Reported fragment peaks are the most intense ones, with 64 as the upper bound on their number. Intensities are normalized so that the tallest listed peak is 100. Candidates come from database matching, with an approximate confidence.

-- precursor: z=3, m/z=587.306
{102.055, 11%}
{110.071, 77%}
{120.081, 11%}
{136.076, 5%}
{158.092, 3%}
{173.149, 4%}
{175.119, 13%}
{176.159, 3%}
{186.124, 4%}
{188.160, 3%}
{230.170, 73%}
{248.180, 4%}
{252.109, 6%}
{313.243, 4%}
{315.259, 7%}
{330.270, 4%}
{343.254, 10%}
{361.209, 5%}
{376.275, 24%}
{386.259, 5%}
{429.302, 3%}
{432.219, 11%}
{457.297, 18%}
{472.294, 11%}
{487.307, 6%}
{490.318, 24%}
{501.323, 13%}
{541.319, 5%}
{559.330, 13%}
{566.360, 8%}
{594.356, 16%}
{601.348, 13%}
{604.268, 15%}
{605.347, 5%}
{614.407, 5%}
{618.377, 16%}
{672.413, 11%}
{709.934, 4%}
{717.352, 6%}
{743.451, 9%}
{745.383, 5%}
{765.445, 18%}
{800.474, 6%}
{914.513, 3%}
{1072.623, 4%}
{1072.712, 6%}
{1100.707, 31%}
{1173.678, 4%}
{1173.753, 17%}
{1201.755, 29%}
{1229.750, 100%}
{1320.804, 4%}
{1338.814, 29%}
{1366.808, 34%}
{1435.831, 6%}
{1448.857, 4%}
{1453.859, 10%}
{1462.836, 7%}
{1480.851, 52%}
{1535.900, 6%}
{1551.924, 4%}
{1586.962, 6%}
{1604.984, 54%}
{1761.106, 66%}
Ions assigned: 102.055 Imm-E, 158.092 y1-NH3+, 175.119 y1+, 230.170 cleaved tag, 432.219 y4+, 472.294 b2+, 541.319 b3-H2O+, 559.330 b3+, 604.268 y6+, 672.413 b4+, 717.352 y7+, 743.451 b5+, 800.474 b6+, 914.513 b7+
Call: (tmt)-ELSLAGNELGDEGAR
Assignment confidence: strong, 85%
Runners-up: nothing close
Modified residues: a TMT 6/10/11-plex tag on the N-terminus | From protein: Ribonuclease inhibitor (RNH1, P13489) | Position in protein: 288-302 | Species: Homo sapiens | Residues the ladder does not order: E1-L2, G10-D11, E12-A14

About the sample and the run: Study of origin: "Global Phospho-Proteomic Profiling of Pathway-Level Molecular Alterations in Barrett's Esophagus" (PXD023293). The sample was sourced from Homo sapiens. Sample conditions: material: esophageal biopsy; multiplexed: Barrett's esophagus, paired adjacent normal and non-Barrett's control biopsies. The enzyme used for digestion was trypsin. Acquisition instrument: Q Exactive HF-X. Fragment peaks have been charge-reduced to 1+ wherever their charge could be determined.